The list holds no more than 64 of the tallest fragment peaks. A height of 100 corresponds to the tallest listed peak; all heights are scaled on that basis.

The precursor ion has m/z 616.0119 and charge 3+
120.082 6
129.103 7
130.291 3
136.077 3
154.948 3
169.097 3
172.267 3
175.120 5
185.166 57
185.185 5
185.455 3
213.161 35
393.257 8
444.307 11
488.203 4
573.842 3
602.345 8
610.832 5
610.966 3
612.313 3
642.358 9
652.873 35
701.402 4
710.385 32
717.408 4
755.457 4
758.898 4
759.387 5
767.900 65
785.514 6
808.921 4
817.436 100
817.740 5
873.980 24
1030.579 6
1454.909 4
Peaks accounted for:
| m/z | ion |
|---|---|
| 175.12 | y1 |
| 444.31 | y3 |
| 393.26 | y6²⁺ |
| 573.84 | y9²⁺ |
| 602.35 | y10²⁺ |
| 652.87 | y11²⁺ |
| 710.39 | y12²⁺ |
| 767.90 | y13²⁺ |
| 817.44 | y14²⁺ |
| 873.98 | y15²⁺ |
| 213.16 | b2 |
| 1030.58 | y8-NH3 |
| 758.90 | y13-H2O²⁺ |
| 759.39 | y13-NH3²⁺ |
| 808.92 | y14-NH3²⁺ |
| 185.17 | a2 |
| 120.08 | Imm-F |
Best hit: VLVDDTGVFDILDRIR
Probability correct: 99%
Calculated mass: 1844.9996 Da
Error: +7.7 ppm
Share of listed intensity explained: 84%
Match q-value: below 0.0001
Protein: Archaeal/vacuolar-type H+-ATPase subunit H (DEACI_0853, A0A8S0W506)
Location: 30-45
Observed mass: 1845.014 Da
Order taken from the database: V8-D10, I11-D13, R14-I15

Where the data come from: Organism: Acididesulfobacillus acetoxydans. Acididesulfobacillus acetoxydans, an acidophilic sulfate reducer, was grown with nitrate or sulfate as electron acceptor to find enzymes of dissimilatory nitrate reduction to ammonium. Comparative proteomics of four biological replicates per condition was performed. Sample conditions: strain: DSM 29876; material: cells; medium: anoxic basal medium with glycerol and yeast extract; time: mid-exponential phase; treatment: nitrate as electron acceptor (20 mM nitrate). Digestion protease: trypsin. Instrument: Orbitrap Exploris 480 (fragmentation by HCD).